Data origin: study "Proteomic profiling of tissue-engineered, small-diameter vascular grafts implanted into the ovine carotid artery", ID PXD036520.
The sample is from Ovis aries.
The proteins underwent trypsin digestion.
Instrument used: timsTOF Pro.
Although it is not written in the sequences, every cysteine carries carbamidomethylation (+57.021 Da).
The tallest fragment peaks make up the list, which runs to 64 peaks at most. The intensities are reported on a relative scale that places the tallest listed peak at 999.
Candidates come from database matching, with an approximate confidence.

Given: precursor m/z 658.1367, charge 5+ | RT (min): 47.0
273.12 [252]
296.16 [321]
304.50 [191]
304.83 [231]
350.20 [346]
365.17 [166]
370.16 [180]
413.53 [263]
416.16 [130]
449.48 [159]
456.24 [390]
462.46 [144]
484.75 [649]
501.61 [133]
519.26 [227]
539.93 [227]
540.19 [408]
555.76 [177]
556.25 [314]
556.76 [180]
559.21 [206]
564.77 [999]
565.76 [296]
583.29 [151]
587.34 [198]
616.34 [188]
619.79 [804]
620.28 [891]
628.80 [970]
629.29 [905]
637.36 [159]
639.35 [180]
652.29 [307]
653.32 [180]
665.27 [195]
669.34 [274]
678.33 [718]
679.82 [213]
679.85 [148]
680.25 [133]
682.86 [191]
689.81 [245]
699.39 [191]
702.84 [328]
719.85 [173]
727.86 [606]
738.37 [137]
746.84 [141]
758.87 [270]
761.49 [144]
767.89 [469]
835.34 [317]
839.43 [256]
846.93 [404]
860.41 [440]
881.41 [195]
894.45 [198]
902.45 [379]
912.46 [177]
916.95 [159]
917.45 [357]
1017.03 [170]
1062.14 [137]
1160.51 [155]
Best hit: KYDEELEERLVEWIVVQCGPDVGRPDR, very likely
Modifications: only the fixed ones
Elemental formula: C143H224N40O47S
Monoisotopic mass: 3285.6088 Da
Mass error: +11.6 ppm
Share of listed intensity explained: 48%
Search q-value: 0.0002
Order taken from the database: K1-E5, L6-L10, E12-W13, P20-D21, V22-R27
Fragment annotation: 273.12 [y2-17]; 304.50 [y8^3]; 350.20 [y6^2]; 456.24 [y8^2]; 484.75 [y9^2]; 555.76 [y10-18^2]; 556.25 [y10-17^2]; 564.77 [y10^2]; 583.29 [y5-17]; 619.79 [y11-18^2]; 620.28 [y11-17^2]; 628.80 [y11^2]; 653.32 [b10^2]; 665.27 [b5]; 678.33 [y12^2]; 699.39 [y6]; 702.84 [b11^2]; 727.86 [y13^2]; 758.87 [b12-17^2]; 860.41 [b13^2]; 894.45 [y8-17]; 916.95 [b14^2]